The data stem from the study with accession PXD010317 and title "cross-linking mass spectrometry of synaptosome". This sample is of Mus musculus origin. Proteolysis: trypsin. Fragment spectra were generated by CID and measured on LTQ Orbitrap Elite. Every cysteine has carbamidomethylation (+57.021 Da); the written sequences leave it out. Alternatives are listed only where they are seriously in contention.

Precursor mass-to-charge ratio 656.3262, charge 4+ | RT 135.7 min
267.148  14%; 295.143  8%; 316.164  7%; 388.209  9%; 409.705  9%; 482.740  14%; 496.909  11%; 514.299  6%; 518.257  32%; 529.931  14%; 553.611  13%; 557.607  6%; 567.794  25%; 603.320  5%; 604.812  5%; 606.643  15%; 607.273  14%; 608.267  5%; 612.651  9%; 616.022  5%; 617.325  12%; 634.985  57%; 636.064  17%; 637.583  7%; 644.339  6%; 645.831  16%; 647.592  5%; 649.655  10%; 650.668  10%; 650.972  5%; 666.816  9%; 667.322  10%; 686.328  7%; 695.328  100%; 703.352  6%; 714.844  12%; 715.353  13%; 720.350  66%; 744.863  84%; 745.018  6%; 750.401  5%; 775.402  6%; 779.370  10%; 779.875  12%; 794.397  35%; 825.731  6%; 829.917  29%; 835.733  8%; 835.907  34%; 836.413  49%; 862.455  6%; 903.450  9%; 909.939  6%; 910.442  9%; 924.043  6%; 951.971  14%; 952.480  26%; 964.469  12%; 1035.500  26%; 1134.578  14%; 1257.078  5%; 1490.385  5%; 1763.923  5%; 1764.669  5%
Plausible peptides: unknown